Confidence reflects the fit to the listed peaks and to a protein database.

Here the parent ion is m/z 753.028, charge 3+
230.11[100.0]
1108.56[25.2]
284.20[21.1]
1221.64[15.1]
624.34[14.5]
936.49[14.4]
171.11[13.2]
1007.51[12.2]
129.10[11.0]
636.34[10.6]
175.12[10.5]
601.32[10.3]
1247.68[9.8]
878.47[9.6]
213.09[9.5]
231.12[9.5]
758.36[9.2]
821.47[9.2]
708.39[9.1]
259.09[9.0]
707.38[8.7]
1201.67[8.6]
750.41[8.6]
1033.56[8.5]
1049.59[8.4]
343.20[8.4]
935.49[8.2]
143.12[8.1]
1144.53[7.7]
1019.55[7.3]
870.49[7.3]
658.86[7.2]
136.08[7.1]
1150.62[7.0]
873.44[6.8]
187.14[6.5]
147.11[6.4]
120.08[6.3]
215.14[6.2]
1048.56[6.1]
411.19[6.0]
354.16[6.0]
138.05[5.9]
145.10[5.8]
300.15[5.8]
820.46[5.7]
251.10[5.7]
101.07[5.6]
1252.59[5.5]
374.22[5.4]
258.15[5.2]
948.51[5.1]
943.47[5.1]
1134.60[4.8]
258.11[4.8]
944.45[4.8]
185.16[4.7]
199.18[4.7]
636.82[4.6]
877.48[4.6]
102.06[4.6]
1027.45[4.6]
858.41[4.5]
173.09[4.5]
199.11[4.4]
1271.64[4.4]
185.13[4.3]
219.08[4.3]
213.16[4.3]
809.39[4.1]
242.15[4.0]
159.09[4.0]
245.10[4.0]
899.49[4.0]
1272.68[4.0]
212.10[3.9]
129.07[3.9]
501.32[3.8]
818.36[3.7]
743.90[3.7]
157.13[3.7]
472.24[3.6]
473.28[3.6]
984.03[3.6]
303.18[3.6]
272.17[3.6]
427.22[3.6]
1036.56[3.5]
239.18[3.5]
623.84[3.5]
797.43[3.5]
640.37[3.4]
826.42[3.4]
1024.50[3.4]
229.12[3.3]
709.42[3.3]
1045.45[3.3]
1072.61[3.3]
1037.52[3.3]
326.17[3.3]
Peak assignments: y1 at 175.12 | y9 at 1037.52 | y11 at 1271.64 | y13 2+ at 758.36 | y15 2+ at 858.41 | y17 2+ at 943.47 | b2 at 259.09 | b3-H2O at 354.16 | b4-H2O at 411.19 | a1 at 102.06 | immonium F at 120.08
Sequences that fit:
1. EELGLAEPM(ox)PHLASFDLSER (prob. 90%)
Elemental formula: C98H153N25O34S; Share of listed intensity explained: 9%; Bond coverage: 7 of 19; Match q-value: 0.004; Neutral mass: 2256.062 Da; Residues the ladder does not order: G4-L5, A6-E7, P8-M9, P10-H11, L12-E19
Likely interfering peptide: LGSPTLDLAYVAAGR/2 at m/z 752.41, with b2 at 171.11 | b3 at 258.15 | y3 at 303.18 | y4 at 374.22 | y5 at 473.28 | y6 at 636.34 | y7 at 707.38 | y8 at 820.46 | y9 at 935.49 | b13 at 1272.68

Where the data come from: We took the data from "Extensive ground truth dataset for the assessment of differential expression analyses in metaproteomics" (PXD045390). Proteolysis: trypsin. The instrument was Orbitrap Exploris 480, and the fragmentation method was HCD.